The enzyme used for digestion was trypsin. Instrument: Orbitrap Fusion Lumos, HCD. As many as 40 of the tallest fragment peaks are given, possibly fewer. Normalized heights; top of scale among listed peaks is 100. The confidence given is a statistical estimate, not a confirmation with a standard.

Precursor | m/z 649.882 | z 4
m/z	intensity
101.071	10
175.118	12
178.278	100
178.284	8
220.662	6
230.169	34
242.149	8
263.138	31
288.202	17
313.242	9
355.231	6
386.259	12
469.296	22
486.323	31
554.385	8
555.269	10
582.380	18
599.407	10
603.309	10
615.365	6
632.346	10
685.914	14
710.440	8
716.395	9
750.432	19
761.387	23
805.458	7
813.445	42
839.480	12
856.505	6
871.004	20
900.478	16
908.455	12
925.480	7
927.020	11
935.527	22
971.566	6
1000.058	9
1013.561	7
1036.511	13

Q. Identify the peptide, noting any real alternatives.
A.
1) QK(+229.16)LQELQEK(+229.16)LSPLGEELR: 99%

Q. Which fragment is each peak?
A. 175.118 y1, 288.202 y2, 603.309 y5, 716.395 y6, 813.445 y7, 900.478 y8, 1013.561 y9, 685.914 y10^2+, 750.432 y11^2+, 871.004 y13^2+, 935.527 y14^2+, 486.323 b2, 599.407 b3, 856.505 b5, 805.458 y12-18^2+, 927.020 y14-17^2+, 469.296 b2-17, 582.380 b3-17, 710.440 b4-17, 355.231 b4-18^2+, 839.480 b5-17, 101.071 a1, 242.149 internal LQ, 615.365 internal QEK(+229.16), 230.169 whole tag

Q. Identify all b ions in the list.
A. b2, b3 and b5.